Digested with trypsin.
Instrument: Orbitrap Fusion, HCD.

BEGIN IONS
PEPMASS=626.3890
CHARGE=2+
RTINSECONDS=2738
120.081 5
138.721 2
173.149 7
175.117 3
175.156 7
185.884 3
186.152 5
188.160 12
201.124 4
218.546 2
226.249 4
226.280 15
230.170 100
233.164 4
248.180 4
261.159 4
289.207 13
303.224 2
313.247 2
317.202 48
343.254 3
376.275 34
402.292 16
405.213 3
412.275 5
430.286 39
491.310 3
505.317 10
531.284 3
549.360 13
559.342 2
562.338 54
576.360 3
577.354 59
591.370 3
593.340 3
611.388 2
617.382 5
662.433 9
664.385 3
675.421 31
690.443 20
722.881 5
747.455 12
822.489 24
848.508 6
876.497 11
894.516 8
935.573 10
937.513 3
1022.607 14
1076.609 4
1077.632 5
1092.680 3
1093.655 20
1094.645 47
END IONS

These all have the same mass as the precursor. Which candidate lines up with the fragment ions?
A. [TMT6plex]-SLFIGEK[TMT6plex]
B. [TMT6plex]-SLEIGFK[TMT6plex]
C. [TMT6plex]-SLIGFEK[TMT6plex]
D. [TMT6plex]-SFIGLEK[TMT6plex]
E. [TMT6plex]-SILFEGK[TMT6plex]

Best fit: A
How many b and y ions match? 12 for A, 6 for B, 8 for C, 8 for D and 8 for E.

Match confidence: secure, 99%
Labelled peaks: cleaved tag 230.170, b(3)+ 577.354, y(3)+ 562.338, b(1)+ 317.202, b(2)+ 430.286, y(1)+ 376.275, y(4)+ 675.421, y(5)+ 822.489, b(4)+ 690.443, a(2)+ 402.292, a(3)+ 549.360, a(1)+ 289.207, b(5)+ 747.455, b(6)+ 876.497, y(2)+ 505.317, y(6)+ 935.573, a(6)+ 848.508, b(2)-H2O+ 412.275, parent-H2O++ 617.382, immonium F 120.081, internal-LF 261.159, internal-LF-CO 233.164, b(3)-H2O+ 559.342